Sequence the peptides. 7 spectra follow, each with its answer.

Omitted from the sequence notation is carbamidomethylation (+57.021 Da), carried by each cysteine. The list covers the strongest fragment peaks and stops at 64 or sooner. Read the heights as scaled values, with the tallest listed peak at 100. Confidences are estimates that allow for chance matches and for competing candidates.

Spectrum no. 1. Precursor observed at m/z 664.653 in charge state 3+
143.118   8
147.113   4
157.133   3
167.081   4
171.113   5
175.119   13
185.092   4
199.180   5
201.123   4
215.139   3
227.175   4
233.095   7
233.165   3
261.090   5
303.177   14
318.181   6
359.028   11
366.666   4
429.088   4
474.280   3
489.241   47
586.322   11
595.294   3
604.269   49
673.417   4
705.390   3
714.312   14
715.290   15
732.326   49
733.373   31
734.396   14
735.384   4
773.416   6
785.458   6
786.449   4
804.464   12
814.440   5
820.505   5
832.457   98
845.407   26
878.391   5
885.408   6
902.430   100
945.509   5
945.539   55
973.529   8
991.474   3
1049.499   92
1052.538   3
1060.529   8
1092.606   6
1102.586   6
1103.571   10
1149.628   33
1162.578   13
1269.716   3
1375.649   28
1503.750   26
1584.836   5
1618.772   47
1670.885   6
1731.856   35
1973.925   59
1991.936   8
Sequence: EMIDKWEDRWEWLR
Match probability: 0.99
Molecular formula: C91H130N24O25S
Fragment annotation:
143.118   8 ?
147.113   4 ?
157.133   3 ?
167.081   4 ?
171.113   5 ?
175.119   13 y1
185.092   4 ?
199.180   5 ?
201.123   4 ?
215.139   3 ?
227.175   4 ?
233.095   7 a2
233.165   3 ?
261.090   5 b2
303.177   14 ?
318.181   6 ?
359.028   11 ?
366.666   4 ?
429.088   4 ?
474.280   3 y3
489.241   47 ?
586.322   11 ?
595.294   3 y8^2+
604.269   49 ?
673.417   4 ?
705.390   3 ?
714.312   14 ?
715.290   15 ?
732.326   49 ?
733.373   31 ?
734.396   14 ?
735.384   4 ?
773.416   6 ?
785.458   6 ?
786.449   4 ?
804.464   12 ?
814.440   5 ?
820.505   5 ?
832.457   98 ?
845.407   26 ?
878.391   5 ?
885.408   6 ?
902.430   100 ?
945.509   5 y6
945.539   55 ?
973.529   8 ?
991.474   3 ?
1049.499   92 ?
1052.538   3 ?
1060.529   8 y7
1092.606   6 ?
1102.586   6 ?
1103.571   10 ?
1149.628   33 ?
1162.578   13 ?
1269.716   3 ?
1375.649   28 y9
1503.750   26 y10
1584.836   5 ?
1618.772   47 y11
1670.885   6 ?
1731.856   35 y12
1973.925   59 ?
1991.936   8 precursor

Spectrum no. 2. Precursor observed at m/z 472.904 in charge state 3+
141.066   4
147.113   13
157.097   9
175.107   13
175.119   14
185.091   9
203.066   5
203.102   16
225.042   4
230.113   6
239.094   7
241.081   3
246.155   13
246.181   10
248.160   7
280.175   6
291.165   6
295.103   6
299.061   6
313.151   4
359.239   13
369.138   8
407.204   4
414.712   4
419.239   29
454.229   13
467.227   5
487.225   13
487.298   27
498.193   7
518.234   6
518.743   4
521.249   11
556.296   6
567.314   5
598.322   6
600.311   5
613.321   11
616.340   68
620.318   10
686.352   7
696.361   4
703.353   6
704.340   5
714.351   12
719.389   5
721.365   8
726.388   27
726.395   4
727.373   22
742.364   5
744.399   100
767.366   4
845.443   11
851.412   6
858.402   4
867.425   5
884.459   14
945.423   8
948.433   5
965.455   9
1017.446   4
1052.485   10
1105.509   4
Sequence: RSENINHNSAFK
Match probability: 0.90
Molecular formula: C59H93N21O20
Fragment annotation:
141.066   4 ?
147.113   13 y1
157.097   9 ?
175.107   13 ?
175.119   14 ?
185.091   9 ?
203.066   5 ?
203.102   16 ?
225.042   4 ?
230.113   6 ?
239.094   7 ?
241.081   3 ?
246.155   13 ?
246.181   10 ?
248.160   7 ?
280.175   6 ?
291.165   6 ?
295.103   6 ?
299.061   6 ?
313.151   4 ?
359.239   13 ?
369.138   8 ?
407.204   4 ?
414.712   4 ?
419.239   29 ?
454.229   13 ?
467.227   5 precursor-NH3^3+
487.225   13 b4
487.298   27 ?
498.193   7 ?
518.234   6 b9-NH3^2+
518.743   4 ?
521.249   11 ?
556.296   6 ?
567.314   5 ?
598.322   6 ?
600.311   5 b5
613.321   11 ?
616.340   68 ?
620.318   10 ?
686.352   7 ?
696.361   4 ?
703.353   6 y6
704.340   5 ?
714.351   12 b6
719.389   5 ?
721.365   8 ?
726.388   27 ?
726.395   4 ?
727.373   22 ?
742.364   5 ?
744.399   100 ?
767.366   4 ?
845.443   11 ?
851.412   6 b7
858.402   4 ?
867.425   5 ?
884.459   14 ?
945.423   8 ?
948.433   5 b8-NH3
965.455   9 b8
1017.446   4 ?
1052.485   10 b9
1105.509   4 b10-H2O

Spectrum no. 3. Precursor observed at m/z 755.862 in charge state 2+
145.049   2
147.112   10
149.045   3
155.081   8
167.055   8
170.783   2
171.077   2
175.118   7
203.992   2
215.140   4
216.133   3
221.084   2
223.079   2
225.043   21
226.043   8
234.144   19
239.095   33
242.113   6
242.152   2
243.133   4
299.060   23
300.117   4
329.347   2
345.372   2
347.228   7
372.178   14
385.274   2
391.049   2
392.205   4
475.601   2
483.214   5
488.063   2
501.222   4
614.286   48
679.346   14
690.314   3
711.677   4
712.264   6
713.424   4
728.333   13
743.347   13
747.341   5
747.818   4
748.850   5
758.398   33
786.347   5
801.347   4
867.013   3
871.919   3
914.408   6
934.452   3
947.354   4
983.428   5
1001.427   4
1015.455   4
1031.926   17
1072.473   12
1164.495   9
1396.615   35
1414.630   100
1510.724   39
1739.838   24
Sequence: LEENHYNTYISK
Match probability: 0.90
Molecular formula: C67H99N17O23
Fragment annotation:
145.049   2 ?
147.112   10 y1
149.045   3 ?
155.081   8 ?
167.055   8 ?
170.783   2 ?
171.077   2 ?
175.118   7 ?
203.992   2 ?
215.140   4 a2
216.133   3 y2-H2O
221.084   2 ?
223.079   2 ?
225.043   21 ?
226.043   8 ?
234.144   19 y2
239.095   33 ?
242.113   6 ?
242.152   2 ?
243.133   4 b2
299.060   23 ?
300.117   4 ?
329.347   2 ?
345.372   2 ?
347.228   7 y3
372.178   14 b3
385.274   2 ?
391.049   2 ?
392.205   4 ?
475.601   2 ?
483.214   5 ?
488.063   2 ?
501.222   4 b8^2+
614.286   48 ?
679.346   14 ?
690.314   3 y11-H2O^2+
711.677   4 ?
712.264   6 ?
713.424   4 ?
728.333   13 ?
743.347   13 ?
747.341   5 precursor-NH3^2+
747.818   4 ?
748.850   5 ?
758.398   33 ?
786.347   5 b6
801.347   4 ?
867.013   3 ?
871.919   3 ?
914.408   6 ?
934.452   3 ?
947.354   4 ?
983.428   5 b8-H2O
1001.427   4 b8
1015.455   4 ?
1031.926   17 ?
1072.473   12 ?
1164.495   9 b9
1396.615   35 ?
1414.630   100 ?
1510.724   39 ?
1739.838   24 ?

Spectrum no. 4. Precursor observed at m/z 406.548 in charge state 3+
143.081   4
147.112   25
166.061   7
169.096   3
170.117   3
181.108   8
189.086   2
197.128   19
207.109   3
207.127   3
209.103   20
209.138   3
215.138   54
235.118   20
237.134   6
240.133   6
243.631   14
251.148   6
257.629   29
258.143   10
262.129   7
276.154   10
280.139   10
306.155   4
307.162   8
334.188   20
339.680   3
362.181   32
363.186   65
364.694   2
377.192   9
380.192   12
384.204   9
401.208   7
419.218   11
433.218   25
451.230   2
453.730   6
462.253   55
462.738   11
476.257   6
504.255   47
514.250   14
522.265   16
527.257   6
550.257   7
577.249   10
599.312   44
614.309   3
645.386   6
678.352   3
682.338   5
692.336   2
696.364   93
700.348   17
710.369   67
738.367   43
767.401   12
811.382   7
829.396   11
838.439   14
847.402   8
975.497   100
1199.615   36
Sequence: EIHAAPHVSEK
Match probability: 0.99
Molecular formula: C53H84N16O17
Fragment annotation:
143.081   4 internal AA
147.112   25 y1
166.061   7 ?
169.096   3 internal AP
170.117   3 ?
181.108   8 internal HA-CO
189.086   2 ?
197.128   19 ?
207.109   3 ?
207.127   3 ?
209.103   20 internal HA
209.138   3 internal HV-CO
215.138   54 a2
235.118   20 internal PH
237.134   6 internal HV
240.133   6 internal AAP
243.631   14 ?
251.148   6 internal IH
257.629   29 ?
258.143   10 y2-H2O
262.129   7 ?
276.154   10 y2
280.139   10 internal HAA
306.155   4 internal APH
307.162   8 ?
334.188   20 internal PHV
339.680   3 y6-H2O^2+
362.181   32 b3-H2O
363.186   65 y3
364.694   2 ?
377.192   9 internal HAAP
380.192   12 b3
384.204   9 y7^2+
401.208   7 ?
419.218   11 b8-H2O^2+
433.218   25 b4-H2O
451.230   2 b4
453.730   6 ?
462.253   55 y4
462.738   11 b9-H2O^2+
476.257   6 ?
504.255   47 b5-H2O
514.250   14 ?
522.265   16 b5
527.257   6 b10-H2O^2+
550.257   7 internal PHVSE
577.249   10 ?
599.312   44 y5
614.309   3 ?
645.386   6 ?
678.352   3 y6-H2O
682.338   5 ?
692.336   2 ?
696.364   93 y6
700.348   17 ?
710.369   67 ?
738.367   43 b7-H2O
767.401   12 y7
811.382   7 ?
829.396   11 ?
838.439   14 y8
847.402   8 ?
975.497   100 y9
1199.615   36 ?

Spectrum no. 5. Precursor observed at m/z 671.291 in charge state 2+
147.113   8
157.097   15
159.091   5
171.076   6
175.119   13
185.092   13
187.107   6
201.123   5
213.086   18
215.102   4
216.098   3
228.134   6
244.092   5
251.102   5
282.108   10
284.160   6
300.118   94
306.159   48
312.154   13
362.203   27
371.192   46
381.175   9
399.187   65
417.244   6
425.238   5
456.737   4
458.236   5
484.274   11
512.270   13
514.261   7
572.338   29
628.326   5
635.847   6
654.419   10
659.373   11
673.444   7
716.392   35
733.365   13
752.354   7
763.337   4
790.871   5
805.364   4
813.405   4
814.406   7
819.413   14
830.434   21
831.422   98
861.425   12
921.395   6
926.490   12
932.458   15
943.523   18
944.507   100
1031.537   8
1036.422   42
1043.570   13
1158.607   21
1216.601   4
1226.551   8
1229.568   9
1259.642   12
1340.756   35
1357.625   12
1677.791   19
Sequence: DYEDLREDMR
Match probability: 0.90
Molecular formula: C54H84N16O22S
Fragment annotation:
147.113   8 ?
157.097   15 ?
159.091   5 ?
171.076   6 ?
175.119   13 y1
185.092   13 ?
187.107   6 ?
201.123   5 ?
213.086   18 ?
215.102   4 ?
216.098   3 ?
228.134   6 ?
244.092   5 ?
251.102   5 a2
282.108   10 ?
284.160   6 ?
300.118   94 ?
306.159   48 y2
312.154   13 ?
362.203   27 ?
371.192   46 ?
381.175   9 ?
399.187   65 ?
417.244   6 ?
425.238   5 ?
456.737   4 ?
458.236   5 ?
484.274   11 ?
512.270   13 ?
514.261   7 ?
572.338   29 ?
628.326   5 ?
635.847   6 ?
654.419   10 ?
659.373   11 ?
673.444   7 ?
716.392   35 ?
733.365   13 ?
752.354   7 ?
763.337   4 ?
790.871   5 ?
805.364   4 ?
813.405   4 ?
814.406   7 ?
819.413   14 y6
830.434   21 ?
831.422   98 ?
861.425   12 ?
921.395   6 b7
926.490   12 ?
932.458   15 ?
943.523   18 ?
944.507   100 ?
1031.537   8 ?
1036.422   42 b8
1043.570   13 ?
1158.607   21 ?
1216.601   4 ?
1226.551   8 y9
1229.568   9 ?
1259.642   12 ?
1340.756   35 ?
1357.625   12 ?
1677.791   19 ?

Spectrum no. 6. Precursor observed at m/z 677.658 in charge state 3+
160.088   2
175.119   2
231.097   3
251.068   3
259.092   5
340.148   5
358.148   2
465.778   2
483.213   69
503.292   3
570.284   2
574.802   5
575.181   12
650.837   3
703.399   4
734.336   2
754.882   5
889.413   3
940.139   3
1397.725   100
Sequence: EEVM(ox)EPPLEEESLEAKR
Match probability: 0.90
Molecular formula: C85H139N21O34S
Fragment annotation:
160.088   2 ?
175.119   2 y1
231.097   3 a2
251.068   3 ?
259.092   5 b2
340.148   5 b3-H2O
358.148   2 ?
465.778   2 ?
483.213   69 ?
503.292   3 y4
570.284   2 ?
574.802   5 ?
575.181   12 ?
650.837   3 y11^2+
703.399   4 y6
734.336   2 ?
754.882   5 y13-H2O^2+
889.413   3 ?
940.139   3 ?
1397.725   100 y12

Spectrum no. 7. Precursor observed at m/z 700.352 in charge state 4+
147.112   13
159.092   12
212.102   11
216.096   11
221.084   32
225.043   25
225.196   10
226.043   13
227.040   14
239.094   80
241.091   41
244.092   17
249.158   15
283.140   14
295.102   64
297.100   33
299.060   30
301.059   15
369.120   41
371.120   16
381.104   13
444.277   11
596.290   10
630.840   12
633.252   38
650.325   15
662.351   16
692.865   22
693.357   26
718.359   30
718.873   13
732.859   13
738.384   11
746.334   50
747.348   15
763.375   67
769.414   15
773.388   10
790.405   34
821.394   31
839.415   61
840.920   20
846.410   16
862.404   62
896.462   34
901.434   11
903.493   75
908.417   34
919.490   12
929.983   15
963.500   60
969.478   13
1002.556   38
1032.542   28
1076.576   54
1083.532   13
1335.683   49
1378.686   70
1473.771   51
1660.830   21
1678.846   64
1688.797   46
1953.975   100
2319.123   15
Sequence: METGDVIVYINEVCVLGHTHADVVK
Match probability: 0.90
Molecular formula: C122H196N32O39S2
Fragment annotation:
147.112   13 y1
159.092   12 ?
212.102   11 ?
216.096   11 ?
221.084   32 ?
225.043   25 ?
225.196   10 ?
226.043   13 ?
227.040   14 ?
239.094   80 ?
241.091   41 ?
244.092   17 ?
249.158   15 ?
283.140   14 ?
295.102   64 ?
297.100   33 ?
299.060   30 ?
301.059   15 ?
369.120   41 ?
371.120   16 ?
381.104   13 ?
444.277   11 ?
596.290   10 ?
630.840   12 ?
633.252   38 b6
650.325   15 ?
662.351   16 ?
692.865   22 ?
693.357   26 ?
718.359   30 ?
718.873   13 ?
732.859   13 ?
738.384   11 ?
746.334   50 b7
747.348   15 ?
763.375   67 ?
769.414   15 y7
773.388   10 y14-H2O^2+
790.405   34 ?
821.394   31 ?
839.415   61 y15^2+
840.920   20 ?
846.410   16 ?
862.404   62 ?
896.462   34 ?
901.434   11 ?
903.493   75 ?
908.417   34 ?
919.490   12 ?
929.983   15 ?
963.500   60 y9
969.478   13 ?
1002.556   38 ?
1032.542   28 ?
1076.576   54 y10
1083.532   13 ?
1335.683   49 y12
1378.686   70 ?
1473.771   51 ?
1660.830   21 y15-NH3
1678.846   64 ?
1688.797   46 ?
1953.975   100 y17
2319.123   15 ?

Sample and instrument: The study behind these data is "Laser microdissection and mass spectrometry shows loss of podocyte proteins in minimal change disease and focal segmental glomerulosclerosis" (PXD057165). The sample was taken from Homo sapiens. The proteins were cleaved with trypsin. Data were collected on Q Exactive.